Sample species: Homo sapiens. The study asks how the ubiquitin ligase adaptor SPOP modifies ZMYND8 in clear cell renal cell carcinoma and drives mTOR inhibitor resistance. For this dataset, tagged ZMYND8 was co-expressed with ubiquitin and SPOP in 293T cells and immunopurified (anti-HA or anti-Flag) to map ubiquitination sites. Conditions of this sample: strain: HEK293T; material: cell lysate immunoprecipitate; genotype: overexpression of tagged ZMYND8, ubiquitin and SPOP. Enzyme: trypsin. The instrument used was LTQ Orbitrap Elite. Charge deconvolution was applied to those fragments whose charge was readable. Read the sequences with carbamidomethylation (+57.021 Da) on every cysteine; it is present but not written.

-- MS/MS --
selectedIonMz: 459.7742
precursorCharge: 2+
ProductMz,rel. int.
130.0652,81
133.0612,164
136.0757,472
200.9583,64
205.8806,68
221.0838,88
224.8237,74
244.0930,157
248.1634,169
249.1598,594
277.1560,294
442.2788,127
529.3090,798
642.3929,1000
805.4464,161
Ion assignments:
m/z 136.0757: Imm-Y
m/z 249.1598: a2
m/z 277.1560: b2
m/z 442.2788: y4
m/z 529.3090: y5
m/z 642.3929: y6
m/z 805.4464: y7
Assignment: LYISGLPR (prob. 99%)
Cleavages seen: 4 of 7; Protein: ELAV-like protein 1 (ELAVL1, Q15717); Location: 108-115; Precursor neutral mass: 917.534 Da; Residues whose order the peaks leave open: G5-R8